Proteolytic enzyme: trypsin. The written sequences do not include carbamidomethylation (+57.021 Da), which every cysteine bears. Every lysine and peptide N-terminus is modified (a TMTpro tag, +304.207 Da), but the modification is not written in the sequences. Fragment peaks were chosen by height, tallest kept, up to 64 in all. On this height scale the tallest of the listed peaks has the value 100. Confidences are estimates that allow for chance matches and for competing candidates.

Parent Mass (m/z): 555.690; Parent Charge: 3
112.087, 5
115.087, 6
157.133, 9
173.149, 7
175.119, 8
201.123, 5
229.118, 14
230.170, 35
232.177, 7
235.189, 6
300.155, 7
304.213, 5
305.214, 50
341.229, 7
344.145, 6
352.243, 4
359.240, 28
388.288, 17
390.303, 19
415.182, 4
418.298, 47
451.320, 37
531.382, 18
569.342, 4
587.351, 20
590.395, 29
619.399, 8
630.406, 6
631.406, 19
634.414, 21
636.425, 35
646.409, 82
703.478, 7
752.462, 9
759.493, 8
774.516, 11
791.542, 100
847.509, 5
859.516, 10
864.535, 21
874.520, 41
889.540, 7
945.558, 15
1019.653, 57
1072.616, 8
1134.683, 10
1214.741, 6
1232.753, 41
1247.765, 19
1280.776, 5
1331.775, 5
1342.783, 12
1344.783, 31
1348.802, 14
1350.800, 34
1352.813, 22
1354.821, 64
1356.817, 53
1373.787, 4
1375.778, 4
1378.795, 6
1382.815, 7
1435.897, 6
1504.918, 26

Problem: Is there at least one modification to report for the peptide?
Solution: No.

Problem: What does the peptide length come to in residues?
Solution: 9 residues in total.

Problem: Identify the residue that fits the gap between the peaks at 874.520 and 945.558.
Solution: The step is 71.038; alanine (A) has residue mass 71.037 and matches it.

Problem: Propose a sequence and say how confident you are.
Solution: LLDLDALRK [very high, 99%]

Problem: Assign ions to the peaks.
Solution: {"immonium R-17": 112.087, "internal LD-28": 201.123, "internal LD": 229.118, "internal LDA": 300.155, "y2^2": 304.213, "whole tag": 305.214, "internal ALR": 341.229, "internal DLD": 344.145, "y3-17^2": 352.243, "a1": 390.303, "internal DLDA": 415.182, "b1": 418.298, "y1": 451.320, "b2": 531.382, "y2-17": 590.395, "b3": 646.409, "y3-17": 703.478, "b4": 759.493, "y4-17": 774.516, "y4": 791.542, "b5": 874.520, "y5-17": 889.540, "b6": 945.558, "y6": 1019.653, "y7": 1134.683, "b8": 1214.741, "y8": 1247.765}

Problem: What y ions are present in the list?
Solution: y1, y2, y4, y6, y7 and y8.

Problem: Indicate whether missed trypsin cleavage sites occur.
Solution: Cleavage did not occur after R8; the total is 1.

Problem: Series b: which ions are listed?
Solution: b1, b2, b3, b4, b5, b6 and b8.